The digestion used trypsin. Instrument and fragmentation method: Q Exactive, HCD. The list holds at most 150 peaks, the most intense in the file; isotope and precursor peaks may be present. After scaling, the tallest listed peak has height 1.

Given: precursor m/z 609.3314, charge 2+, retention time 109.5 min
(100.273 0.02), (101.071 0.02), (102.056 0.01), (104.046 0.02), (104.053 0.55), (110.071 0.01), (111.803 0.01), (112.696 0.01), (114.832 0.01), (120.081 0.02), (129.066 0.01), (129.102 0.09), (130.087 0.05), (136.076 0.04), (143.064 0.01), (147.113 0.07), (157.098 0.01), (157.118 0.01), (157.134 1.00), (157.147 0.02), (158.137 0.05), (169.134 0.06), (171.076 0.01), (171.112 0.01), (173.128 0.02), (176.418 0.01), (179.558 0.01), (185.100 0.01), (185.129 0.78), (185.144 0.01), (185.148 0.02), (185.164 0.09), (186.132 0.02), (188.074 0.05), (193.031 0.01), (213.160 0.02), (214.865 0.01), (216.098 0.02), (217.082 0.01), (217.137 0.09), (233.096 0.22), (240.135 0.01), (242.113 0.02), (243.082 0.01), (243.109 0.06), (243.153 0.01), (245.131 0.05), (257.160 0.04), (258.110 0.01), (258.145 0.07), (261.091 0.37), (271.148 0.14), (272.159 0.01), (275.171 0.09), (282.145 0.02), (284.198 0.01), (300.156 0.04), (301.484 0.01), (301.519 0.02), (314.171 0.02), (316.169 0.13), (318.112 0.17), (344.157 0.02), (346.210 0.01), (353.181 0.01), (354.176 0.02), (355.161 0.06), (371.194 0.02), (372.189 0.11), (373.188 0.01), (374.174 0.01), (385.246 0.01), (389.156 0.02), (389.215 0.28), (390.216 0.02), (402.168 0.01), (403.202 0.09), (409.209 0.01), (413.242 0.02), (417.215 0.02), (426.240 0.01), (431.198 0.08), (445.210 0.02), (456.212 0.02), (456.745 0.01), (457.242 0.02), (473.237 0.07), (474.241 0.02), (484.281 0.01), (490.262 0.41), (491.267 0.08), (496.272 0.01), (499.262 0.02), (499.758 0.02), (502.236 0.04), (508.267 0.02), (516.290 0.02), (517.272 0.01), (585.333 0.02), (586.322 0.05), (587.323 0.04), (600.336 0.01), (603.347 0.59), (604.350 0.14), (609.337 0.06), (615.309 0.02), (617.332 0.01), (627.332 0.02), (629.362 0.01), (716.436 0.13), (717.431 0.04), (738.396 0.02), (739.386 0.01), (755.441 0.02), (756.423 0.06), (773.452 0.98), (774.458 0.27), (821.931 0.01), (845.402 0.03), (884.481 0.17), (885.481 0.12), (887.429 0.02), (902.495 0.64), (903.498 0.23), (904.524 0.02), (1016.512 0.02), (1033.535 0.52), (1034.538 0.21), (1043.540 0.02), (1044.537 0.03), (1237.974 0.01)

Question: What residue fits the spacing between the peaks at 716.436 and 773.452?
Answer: The difference is 57.016, which corresponds to glycine (G), residue mass 57.021.

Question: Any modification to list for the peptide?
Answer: Negative.

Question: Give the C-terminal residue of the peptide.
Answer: K, lysine.

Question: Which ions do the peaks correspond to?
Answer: {"147.113": "y1", "275.171": "y2", "389.215": "y3", "490.262": "y4", "603.347": "y5", "716.436": "y6", "773.452": "y7", "902.495": "y8", "1033.535": "y9", "517.272": "y9^2", "185.129": "b2", "316.169": "b3", "445.210": "b4", "502.236": "b5", "129.102": "y1-H2O", "130.087": "y1-NH3", "257.160": "y2-H2O", "258.145": "y2-NH3", "372.189": "y3-NH3", "473.237": "y4-NH3", "585.333": "y5-H2O", "586.322": "y5-NH3", "755.441": "y7-H2O", "756.423": "y7-NH3", "884.481": "y8-H2O", "1016.512": "y9-NH3", "508.267": "y9-H2O^2", "157.134": "a2", "417.215": "a4", "474.241": "a5", "171.112": "internal-GI", "216.098": "internal-TN", "217.137": "internal-LM-CO", "233.096": "internal-ME-CO", "243.082": "internal-ME-H2O", "243.109": "internal-NQ", "245.131": "internal-LM", "261.091": "internal-ME", "282.145": "internal-EGI-H2O", "284.198": "internal-GIL", "300.156": "internal-EGI", "318.112": "internal-MEG", "344.157": "internal-TNQ", "374.174": "internal-LME", "385.246": "internal-GILT", "413.242": "internal-EGIL", "431.198": "internal-LMEG", "457.242": "internal-LTNQ", "101.071": "imm(Q)", "102.056": "imm(E)", "104.053": "imm(M)", "158.137": "a2 M+1", "390.216": "y3 M+1", "491.267": "y4 M+1", "604.350": "y5 M+1", "774.458": "y7 M+1", "885.481": "y8-H2O M+1", "903.498": "y8 M+1", "1034.538": "y9 M+1"}

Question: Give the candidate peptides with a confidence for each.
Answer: ALMEGILTNQK (almost certain)

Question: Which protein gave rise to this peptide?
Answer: Estradiol 17-beta-dehydrogenase 11 (HSD17B13, A0A8V0XK46, Gallus gallus), residues 291 to 301; number of other genes with the same peptide: 1.